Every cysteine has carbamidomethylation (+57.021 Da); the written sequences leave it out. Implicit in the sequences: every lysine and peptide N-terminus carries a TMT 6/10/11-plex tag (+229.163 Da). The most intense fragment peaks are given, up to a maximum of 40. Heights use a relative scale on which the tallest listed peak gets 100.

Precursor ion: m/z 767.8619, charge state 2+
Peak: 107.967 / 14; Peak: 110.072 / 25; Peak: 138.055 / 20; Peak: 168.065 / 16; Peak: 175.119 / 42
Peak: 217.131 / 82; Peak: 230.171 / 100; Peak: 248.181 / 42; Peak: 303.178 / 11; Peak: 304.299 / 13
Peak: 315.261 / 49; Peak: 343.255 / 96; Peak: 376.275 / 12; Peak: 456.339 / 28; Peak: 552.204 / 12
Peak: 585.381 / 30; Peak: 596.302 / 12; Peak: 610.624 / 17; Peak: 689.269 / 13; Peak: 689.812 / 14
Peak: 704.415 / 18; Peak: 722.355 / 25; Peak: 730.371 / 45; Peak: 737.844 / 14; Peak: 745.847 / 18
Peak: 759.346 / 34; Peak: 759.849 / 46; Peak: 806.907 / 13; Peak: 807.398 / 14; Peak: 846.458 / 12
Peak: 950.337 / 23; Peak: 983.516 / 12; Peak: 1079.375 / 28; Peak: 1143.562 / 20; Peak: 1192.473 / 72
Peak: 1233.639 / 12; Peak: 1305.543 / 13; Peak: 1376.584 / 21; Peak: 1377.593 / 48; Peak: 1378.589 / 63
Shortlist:
  IIECTHCGCR [secure, 99%]
Calculated monoisotopic mass: 1533.7053 Da | Precursor error: +2.6 ppm | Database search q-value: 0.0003 | Protein match: Protein BUD31 homolog (Bud31, O70454) | Protein's organism: Rattus norvegicus | Neutral mass: 1533.709 Da | Order not shown by the fragments: C4-T5, G8-C9
Fragment annotation: {"175.12": "y1", "552.20": "y4", "689.27": "y5", "950.34": "y7", "1079.38": "y8", "1192.47": "y9", "343.26": "b1", "456.34": "b2", "585.38": "b3", "846.46": "b5", "983.52": "b6", "1143.56": "b7", "315.26": "a1", "759.35": "p-NH3^2", "110.07": "immonium H", "230.17": "tag ion", "759.85": "p-NH3^2 isotope"}

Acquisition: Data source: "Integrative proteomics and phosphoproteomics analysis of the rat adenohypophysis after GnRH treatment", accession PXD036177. The sample was obtained from Rattus norvegicus. Sample conditions: material: adenohypophysis; multiplexed conditions: negative control and GnRH (gonadorelin) treated. Peptides were produced with trypsin as the protease. Which instrument and fragmentation? Q Exactive HF and HCD.